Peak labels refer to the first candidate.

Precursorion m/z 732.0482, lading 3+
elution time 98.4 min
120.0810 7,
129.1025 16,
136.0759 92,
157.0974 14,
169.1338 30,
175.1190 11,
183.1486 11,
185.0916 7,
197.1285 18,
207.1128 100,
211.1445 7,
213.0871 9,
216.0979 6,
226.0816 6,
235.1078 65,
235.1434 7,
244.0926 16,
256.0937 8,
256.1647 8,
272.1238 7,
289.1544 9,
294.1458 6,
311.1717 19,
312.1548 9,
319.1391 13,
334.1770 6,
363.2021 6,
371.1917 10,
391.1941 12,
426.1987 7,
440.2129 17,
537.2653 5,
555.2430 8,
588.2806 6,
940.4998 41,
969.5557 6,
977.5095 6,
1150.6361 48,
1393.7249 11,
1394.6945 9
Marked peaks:
mz,ion
319.1391,y2 +HY
588.2806,y5 +PTA
940.4998,y8 +PVR
1150.6361,y10 +PI
1393.7249,y12 +NE
235.1078,b2 +AY
334.1770,b3 +V
391.1941,b4 +G
207.1128,a2
363.2021,a4
129.1025,int(VG-CO)
157.0974,int(VG)
169.1338,int(PV-CO)
183.1486,int(PI-CO)
185.0916,int(DP-CO)
197.1285,int(PV)
211.1445,int(PI)
213.0871,int(DP)
216.0979,int(NE-CO)
226.0816,int(NE-H2O)
244.0926,int(NE)
256.1647,int(VGV)
272.1238,int(GVD)
311.1717,int(PVN)
312.1548,int(VDP)
371.1917,int(VGVD)
426.1987,int(DPVN)
440.2129,int(PVNE)
537.2653,int(PVNEP)
136.0759,immonium Y
Match: AYVGVDPVNEPIPVRPTAHY
Chance of being right: 90%
Formula: C101H152N26O29 | Error: +0.4 ppm | Share of listed intensity explained: 89% | Cleavages seen: 8 of 19 | Taxon: Proteus mirabilis | Precursor neutral mass: 2193.123 Da

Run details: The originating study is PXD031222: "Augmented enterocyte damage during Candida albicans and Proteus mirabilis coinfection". The study covers Candida albicans and Proteus mirabilis HI4320. Conditions of this sample: strain: HI4320; medium: KBM cell culture medium; treatment: none (unconditioned medium); time: 5 h. The enzyme used for digestion was trypsin. Acquisition instrument: Q Exactive HF.